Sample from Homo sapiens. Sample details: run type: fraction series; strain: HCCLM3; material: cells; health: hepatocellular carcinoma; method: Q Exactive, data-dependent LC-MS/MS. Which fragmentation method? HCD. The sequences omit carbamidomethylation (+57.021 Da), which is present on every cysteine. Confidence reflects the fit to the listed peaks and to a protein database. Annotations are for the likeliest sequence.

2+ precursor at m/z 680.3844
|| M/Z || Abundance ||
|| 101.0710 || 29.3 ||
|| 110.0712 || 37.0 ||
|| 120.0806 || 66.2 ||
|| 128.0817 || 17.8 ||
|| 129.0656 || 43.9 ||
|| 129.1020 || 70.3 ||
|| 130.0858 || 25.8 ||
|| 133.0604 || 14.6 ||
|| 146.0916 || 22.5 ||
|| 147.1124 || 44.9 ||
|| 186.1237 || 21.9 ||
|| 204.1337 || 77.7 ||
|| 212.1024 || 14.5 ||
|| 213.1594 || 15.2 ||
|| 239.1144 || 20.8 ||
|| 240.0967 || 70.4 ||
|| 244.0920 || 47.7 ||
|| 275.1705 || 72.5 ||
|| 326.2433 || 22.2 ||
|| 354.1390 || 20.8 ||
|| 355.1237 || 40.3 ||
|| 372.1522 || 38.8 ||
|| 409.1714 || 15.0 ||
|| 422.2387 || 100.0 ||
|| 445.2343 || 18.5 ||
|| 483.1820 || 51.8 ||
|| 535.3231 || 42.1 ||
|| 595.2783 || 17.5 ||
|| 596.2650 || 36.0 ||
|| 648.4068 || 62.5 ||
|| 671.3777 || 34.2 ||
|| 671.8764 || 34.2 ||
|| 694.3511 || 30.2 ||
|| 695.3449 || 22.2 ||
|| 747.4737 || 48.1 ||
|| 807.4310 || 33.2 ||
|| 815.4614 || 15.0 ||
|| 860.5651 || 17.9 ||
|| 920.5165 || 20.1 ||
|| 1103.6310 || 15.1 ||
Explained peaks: 147.1124 [y1 +K] | 204.1337 [y2 +G] | 275.1705 [y3 +A] | 422.2387 [y4 +F] | 535.3231 [y5 +I] | 648.4068 [y6 +L] | 747.4737 [y7 +V] | 860.5651 [y8 +L] | 372.1522 [b3 +QQD] | 129.1020 [y1-H2O] | 130.0858 [y1-NH3] | 186.1237 [y2-H2O] | 239.1144 [b2-H2O] | 240.0967 [b2-NH3] | 354.1390 [b3-H2O] | 355.1237 [b3-NH3] | 483.1820 [b4-NH3] | 595.2783 [b5-H2O] | 596.2650 [b5-NH3] | 694.3511 [b6-H2O] | 807.4310 [b7-H2O] | 920.5165 [b8-H2O] | 101.0710 [a1] | 671.3777 [precursor-H2O++] | 671.8764 [precursor-NH3++] | 129.0656 [int. AG] | 213.1594 [int. LV] | 244.0920 [int. QD] | 326.2433 [int. LVL] | 120.0806 [imm(F)]
First choice: QQDQLVLIFAGK [very high, 99%]
Mods: none
Calculated mass: 1358.7558 Da
Error: -1.1 ppm
Bond coverage: 9 of 11
From protein: Ubiquilin-4 (UBQLN4, Q9NRR5)
Location: 48-59
Protein's organism: Homo sapiens